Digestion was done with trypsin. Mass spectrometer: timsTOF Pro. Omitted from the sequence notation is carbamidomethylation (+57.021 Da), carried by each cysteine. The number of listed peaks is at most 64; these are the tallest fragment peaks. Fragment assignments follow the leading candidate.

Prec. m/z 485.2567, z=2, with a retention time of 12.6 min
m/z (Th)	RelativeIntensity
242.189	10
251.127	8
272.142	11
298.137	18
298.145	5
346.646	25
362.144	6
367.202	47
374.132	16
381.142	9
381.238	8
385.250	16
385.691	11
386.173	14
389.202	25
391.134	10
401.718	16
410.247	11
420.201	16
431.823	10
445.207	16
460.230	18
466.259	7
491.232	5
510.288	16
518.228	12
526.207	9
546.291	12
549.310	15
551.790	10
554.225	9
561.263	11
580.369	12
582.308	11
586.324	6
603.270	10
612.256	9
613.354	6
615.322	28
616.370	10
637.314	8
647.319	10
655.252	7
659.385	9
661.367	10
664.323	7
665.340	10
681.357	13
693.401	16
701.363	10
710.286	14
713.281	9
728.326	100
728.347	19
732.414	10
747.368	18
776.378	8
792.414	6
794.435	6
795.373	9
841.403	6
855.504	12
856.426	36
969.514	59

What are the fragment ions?
y3 at 367.202; y4 at 466.259; y6 at 728.326; y7 at 856.426; b2 at 242.189; y7-17^2+ at 420.201; prec at 969.514

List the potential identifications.
#1 LKDM[+15.9949]VYGK (probable)

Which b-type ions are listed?
b2.

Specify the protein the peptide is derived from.
Twin-arginine translocation signal domain protein (BruAb1_0518, Q57EM5), residues 49 to 56.

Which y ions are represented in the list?
y3, y4, y6 and y7.

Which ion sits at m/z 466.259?
The ion observed at m/z 466.259 is y4. It represents the last 4 residues (VYGK), charge 1+.